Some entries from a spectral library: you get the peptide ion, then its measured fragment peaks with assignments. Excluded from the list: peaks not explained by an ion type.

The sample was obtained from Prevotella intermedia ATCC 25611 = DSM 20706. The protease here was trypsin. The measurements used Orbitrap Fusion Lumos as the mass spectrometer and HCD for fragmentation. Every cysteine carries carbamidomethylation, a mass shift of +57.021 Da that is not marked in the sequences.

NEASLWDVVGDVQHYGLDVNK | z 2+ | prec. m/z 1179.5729
- 244.0928 | 100 (b2);
- 384.1518 | 78 (b4-H2O);
- 315.1300 | 68 (b3);
- 1344.6550 | 51 (y12);
- 402.1622 | 47 (b4);
- 945.4794 | 41 (y8);
- 808.4200 | 36 (y7);
- 497.2358 | 35 (b5-H2O);
- 261.1558 | 34 (y2);
- 645.3574 | 32 (y6);
- 1173.6071 | 29 (y10 M+1);
- 1443.7225 | 28 (y13);
- 216.0977 | 21 (a2);
- 1172.5956 | 21 (y10);
- 302.1136 | 19 (internal WD);
- 159.0914 | 19 (imm(W));
- 1657.8138 | 19 (y15);
- 1057.5154 | 17 (y9-NH3 M+1);
- 360.2242 | 17 (y3);
- 475.2520 | 15 (y4);
- 415.1982 | 14 (internal LWD);
- 1056.5176 | 14 (y9-NH3);
- 226.0822 | 14 (b2-H2O);
- 1542.7931 | 14 (y14);
- 816.3530 | 14 (b7);
- 298.1033 | 13 (b3-NH3);
- 515.2465 | 13 (b5);
- 502.2302 | 12 (internal SLWD);
- 1426.7079 | 11 (y13-NH3);
- 1074.5398 | 11 (y9 M+1);
- 147.1126 | 11 (y1);
- 401.1825 | 11 (internal WDV);
- 1327.6387 | 11 (y12-NH3);
- 1641.8026 | 11 (y15-NH3 M+1);
- 1073.5383 | 11 (y9);
- 915.4216 | 10 (b8);
- 129.1021 | 10 (y1-H2O);
- 1014.4818 | 10 (b9);
- 1843.8978 | 10 (y16);
- 297.1195 | 8 (b3-H2O);
- 684.3033 | 8 (b6-NH3);
- 1640.8025 | 8 (y15-NH3);
- 244.1291 | 8 (y2-NH3);
- 301.1299 | 8 (internal HY);
- 201.1233 | 7 (internal SL);
- 110.0710 | 7 (imm(H))
Est. probability: 0.99

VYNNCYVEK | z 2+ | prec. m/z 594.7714
- 136.0756 | 100 (imm(Y));
- 926.4042 | 77 (y7);
- 235.1440 | 73 (a2);
- 129.1020 | 35 (y1-H2O);
- 147.1127 | 32 (y1);
- 1089.4657 | 27 (y8);
- 812.3620 | 21 (y6);
- 263.1389 | 15 (b2);
- 130.0862 | 13 (y1-NH3);
- 258.1452 | 13 (y2-H2O);
- 698.3230 | 11 (y5);
- 909.3796 | 10 (y7-NH3);
- 538.2919 | 8 (y4);
- 1072.4286 | 8 (y8-NH3);
- 651.2578 | 8 (b5);
- 276.1558 | 8 (y2);
- 375.2220 | 7 (y3)
Est. probability: 0.99

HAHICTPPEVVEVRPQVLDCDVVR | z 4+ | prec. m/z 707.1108
- 1005.0280 | 100 (y17 2+);
- 702.7047 | 69 (y18 3+);
- 842.4456 | 49 (y14 2+);
- 891.9793 | 39 (y15 2+);
- 1053.5535 | 38 (y18 2+);
- 792.9116 | 30 (y13 2+);
- 728.3892 | 28 (y12 2+);
- 956.4995 | 27 (y16 2+);
- 720.3233 | 26 (b6);
- 702.3152 | 23 (b6-H2O);
- 670.3540 | 15 (y17 3+);
- 373.2548 | 13 (y3);
- 648.3108 | 13 (y5);
- 175.1183 | 12 (y1);
- 324.1547 | 11 (internal PPE);
- 522.2376 | 10 (b9 2+);
- 110.0705 | 9 (imm(H));
- 619.2753 | 9 (b5);
- 947.9991 | 9 (y16-H2O 2+ M+1);
- 227.1016 | 8 (internal PE);
- 1043.4747 | 7 (b9);
- 1200.6061 | 7 (y10);
- 409.1914 | 6 (b7 2+);
- 763.3392 | 5 (y6);
- 947.4974 | 5 (y16-H2O 2+);
- 692.3300 | 5 (a6);
- 351.6601 | 4 (b6-H2O 2+);
- 251.1495 | 4 (internal HI)
Est. probability: 0.99

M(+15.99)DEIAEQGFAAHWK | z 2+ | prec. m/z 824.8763
- 392.1125 | 100 (b3);
- 263.0696 | 79 (b2);
- 1144.5533 | 60 (y10);
- 816.4152 | 33 (y7);
- 1073.5160 | 29 (y9);
- 333.1921 | 26 (y2);
- 470.2512 | 25 (y3);
- 1257.6339 | 22 (y11);
- 328.1140 | 19 (b3-CH4SO);
- 541.2886 | 16 (y4);
- 612.3264 | 15 (y5);
- 505.1957 | 15 (b4);
- 944.4729 | 14 (y8);
- 927.4438 | 13 (y8-NH3);
- 199.0711 | 13 (b2-CH4SO);
- 477.2018 | 11 (a4);
- 159.0914 | 11 (imm(W));
- 1055.5070 | 11 (y9-H2O);
- 147.1126 | 10 (y1);
- 374.1015 | 9 (b3-H2O);
- 324.1465 | 9 (internal HW);
- 110.0711 | 8 (imm(H));
- 759.3939 | 8 (y6);
- 129.1019 | 6 (y1-H2O);
- 576.2337 | 6 (b5);
- 1127.5304 | 5 (y10-NH3);
- 130.0862 | 5 (y1-NH3);
- 395.1823 | 4 (internal AHW);
- 245.0765 | 4 (internal DE);
- 358.1615 | 4 (internal DEI);
- 245.0595 | 4 (b2-H2O);
- 316.1640 | 4 (y2-NH3);
- 340.1518 | 3 (internal DEI-H2O);
- 235.0758 | 3 (a2)
Est. probability: 0.99

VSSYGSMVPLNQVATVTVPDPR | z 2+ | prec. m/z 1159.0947
- 272.1722 | 100 (y2);
- 1506.8280 | 35 (y14);
- 484.2524 | 6 (y4);
- 694.2880 | 6 (b7-H2O);
- 955.5221 | 6 (y9);
- 684.3690 | 5 (y6);
- 175.1190 | 4 (y1);
- 552.3152 | 4 (internal PLNQV);
- 712.2988 | 4 (b7);
- 453.2466 | 3 (internal PLNQ);
- 884.4851 | 3 (y8);
- 1605.8964 | 3 (y15);
- 1054.5908 | 3 (y10);
- 623.3524 | 2 (internal PLNQVA);
- 1296.6923 | 2 (y12);
- 783.4376 | 2 (y7);
- 1182.6489 | 2 (y11);
- 583.3212 | 2 (y5);
- 255.1455 | 2 (y2-NH3);
- 375.1704 | 2 (internal GSMV);
- 256.1294 | 2 (b3-H2O);
- 793.3559 | 2 (b8-H2O);
- 395.1565 | 2 (internal SSYG);
- 811.3676 | 2 (b8);
- 308.1244 | 2 (internal SYG);
- 258.0910 | 2 (internal GSM-H2O);
- 1489.8075 | 2 (y14-NH3);
- 325.1875 | 1 (internal PLN);
- 563.2467 | 1 (b6-H2O);
- 276.1017 | 1 (internal GSM);
- 136.0757 | 1 (imm(Y));
- 684.3035 | 1 (a7);
- 254.1614 | 1 (y2-H2O);
- 1409.7754 | 1 (y13)
Est. probability: 0.99